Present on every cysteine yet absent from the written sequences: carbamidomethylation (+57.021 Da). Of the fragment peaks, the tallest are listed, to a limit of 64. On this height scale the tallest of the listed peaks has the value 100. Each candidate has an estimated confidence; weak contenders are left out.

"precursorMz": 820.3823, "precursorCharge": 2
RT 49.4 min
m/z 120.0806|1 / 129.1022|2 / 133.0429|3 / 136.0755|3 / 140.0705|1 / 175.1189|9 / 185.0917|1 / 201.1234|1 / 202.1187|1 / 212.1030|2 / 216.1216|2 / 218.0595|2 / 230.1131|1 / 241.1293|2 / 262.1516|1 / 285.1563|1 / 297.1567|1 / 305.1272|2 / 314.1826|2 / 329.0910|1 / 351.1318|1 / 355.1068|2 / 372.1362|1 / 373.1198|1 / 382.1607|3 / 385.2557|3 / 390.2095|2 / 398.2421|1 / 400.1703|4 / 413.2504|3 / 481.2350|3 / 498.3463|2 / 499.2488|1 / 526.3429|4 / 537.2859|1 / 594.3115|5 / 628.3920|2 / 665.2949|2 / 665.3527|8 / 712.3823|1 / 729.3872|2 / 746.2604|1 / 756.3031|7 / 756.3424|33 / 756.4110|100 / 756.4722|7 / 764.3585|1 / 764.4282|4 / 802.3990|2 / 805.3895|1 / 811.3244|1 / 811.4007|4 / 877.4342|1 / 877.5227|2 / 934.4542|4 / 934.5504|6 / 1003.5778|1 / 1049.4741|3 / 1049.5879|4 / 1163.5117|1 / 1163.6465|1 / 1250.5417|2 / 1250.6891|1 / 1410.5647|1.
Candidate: QTCSNN[Deamidated]GLVAGFQSR
Certainty: fair
Close rivals: QTCSN[Deamidated]NGLVAGFQSR, speculative
These differ only in where the modification sits.
Species: Homo sapiens
Labelled peaks, assuming the first: 175.1189 [y1], 262.1516 [y2], 390.2095 [y3], 537.2859 [y4], 756.3424 [y14++], 230.1131 [b2], 1250.5417 [b12], 212.1030 [b2-H2O], 372.1362 [b3-H2O], 373.1198 [b3-NH3], 202.1187 [a2], 120.0806 [imm(F)], 133.0429 [imm(C(cam))]

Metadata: The specimen is from Homo sapiens. Conditions of this sample: clinical group: histologically normal; time: adult; material: colon; extract: SDS-PAGE gel protein fractionation; method: gel fractionation, LTQ Orbitrap Elite; fraction: 22. Spectra were acquired by HCD fragmentation.